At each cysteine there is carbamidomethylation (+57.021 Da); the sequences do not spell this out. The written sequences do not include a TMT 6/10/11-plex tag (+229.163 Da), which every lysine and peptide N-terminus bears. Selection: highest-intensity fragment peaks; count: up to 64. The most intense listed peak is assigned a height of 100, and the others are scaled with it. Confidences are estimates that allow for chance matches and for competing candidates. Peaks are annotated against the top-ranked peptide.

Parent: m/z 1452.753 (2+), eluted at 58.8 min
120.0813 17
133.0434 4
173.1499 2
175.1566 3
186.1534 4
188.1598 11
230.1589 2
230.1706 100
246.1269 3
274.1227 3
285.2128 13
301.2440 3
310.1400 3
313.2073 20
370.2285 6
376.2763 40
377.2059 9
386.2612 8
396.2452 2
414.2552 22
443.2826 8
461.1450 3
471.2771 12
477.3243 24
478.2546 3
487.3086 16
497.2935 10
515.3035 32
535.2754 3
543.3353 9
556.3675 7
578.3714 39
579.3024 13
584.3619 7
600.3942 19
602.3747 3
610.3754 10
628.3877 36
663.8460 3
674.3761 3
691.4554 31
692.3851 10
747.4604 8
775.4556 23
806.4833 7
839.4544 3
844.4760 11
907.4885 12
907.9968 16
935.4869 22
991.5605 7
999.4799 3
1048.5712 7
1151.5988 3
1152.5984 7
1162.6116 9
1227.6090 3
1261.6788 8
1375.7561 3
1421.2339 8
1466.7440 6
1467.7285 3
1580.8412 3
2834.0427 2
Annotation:
  376.2763 y1 +K
  477.3243 y2 +T
  578.3714 y3 +T
  691.4554 y4 +I
  806.4833 y5 +D
  991.5605 y7 +GQ
  1151.5988 y8 +C
  1466.7440 y11 +SEV
  377.2059 b1 +M(ox)
  478.2546 b2 +T
  579.3024 b3 +T
  692.3851 b4 +L
  839.4544 b5 +F
  999.4799 b6 +C
  414.2552 b2-CH4SO
  515.3035 b3-CH4SO
  628.3877 b4-CH4SO
  674.3761 b4-H2O
  775.4556 b5-CH4SO
  935.4869 b6-CH4SO
  1048.5712 b7-CH4SO
  1162.6116 b8-CH4SO
  1261.6788 b9-CH4SO
  461.1450 int. CGQD
  120.0813 F immonium
  133.0434 C(cam) immonium
  230.1706 tag ion
Likeliest peptide: M(ox)TTLFCINVLSEVCGQDITTK (confident, 99%)
Modifications: oxidation on M1; Elemental formula: C119[13C]8H212N28[15N]2O40S3; Calculated monoisotopic mass: 2903.4848 Da; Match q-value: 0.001; Protein match: Serine/threonine-protein phosphatase 2A 65 kDa regulatory subunit A alpha isoform (Ppp2r1a, Q76MZ3); Protein positions: 499-519; Organism: Mus musculus; Residues whose order the peaks leave open: I7-L10, S11-V13, G15-Q16

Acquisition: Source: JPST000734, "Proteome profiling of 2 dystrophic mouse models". The sample was taken from Mus musculus. Experimental condition: strain: C57BL/6 background; material: tibialis anterior muscle; health: mixed: healthy and Duchenne muscular dystrophy models; multiplexed genotypes: wild type, mdx, mdx52 (3 mice each); fraction: IEF fraction 43. The proteins underwent trypsin digestion. Acquisition: HCD on Q Exactive.